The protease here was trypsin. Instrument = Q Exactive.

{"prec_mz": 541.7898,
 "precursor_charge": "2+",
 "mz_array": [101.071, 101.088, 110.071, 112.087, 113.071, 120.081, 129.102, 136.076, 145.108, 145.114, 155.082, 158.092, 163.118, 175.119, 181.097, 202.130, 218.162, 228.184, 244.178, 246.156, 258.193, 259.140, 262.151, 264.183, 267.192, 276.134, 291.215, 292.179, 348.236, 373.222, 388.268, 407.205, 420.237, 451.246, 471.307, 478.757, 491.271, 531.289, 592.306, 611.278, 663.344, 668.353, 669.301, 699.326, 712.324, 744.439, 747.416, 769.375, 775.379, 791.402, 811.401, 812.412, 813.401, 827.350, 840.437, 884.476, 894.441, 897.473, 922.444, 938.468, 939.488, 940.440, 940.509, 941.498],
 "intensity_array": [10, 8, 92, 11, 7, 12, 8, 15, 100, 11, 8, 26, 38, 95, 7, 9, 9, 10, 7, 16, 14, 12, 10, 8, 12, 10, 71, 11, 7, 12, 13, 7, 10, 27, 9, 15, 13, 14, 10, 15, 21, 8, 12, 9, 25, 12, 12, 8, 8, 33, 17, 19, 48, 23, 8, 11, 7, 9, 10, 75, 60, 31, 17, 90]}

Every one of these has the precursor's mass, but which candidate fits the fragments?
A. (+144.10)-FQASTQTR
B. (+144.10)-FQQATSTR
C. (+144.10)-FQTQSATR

A; (+144.10)-FQASTQTR. Per candidate, the matched b and y ions number 7 for A, 5 for B and 5 for C.

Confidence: 95%
Peaks accounted for:
intact tag 145.108
y1 175.119
y7 791.402
y1-NH3 158.092
y6 663.344
b3 491.271
F immonium 120.081
y2-NH3 259.140
R-NH3 immonium 112.087
b1 292.179
y5 592.306
b2 420.237
Q immonium 101.071
a1 264.183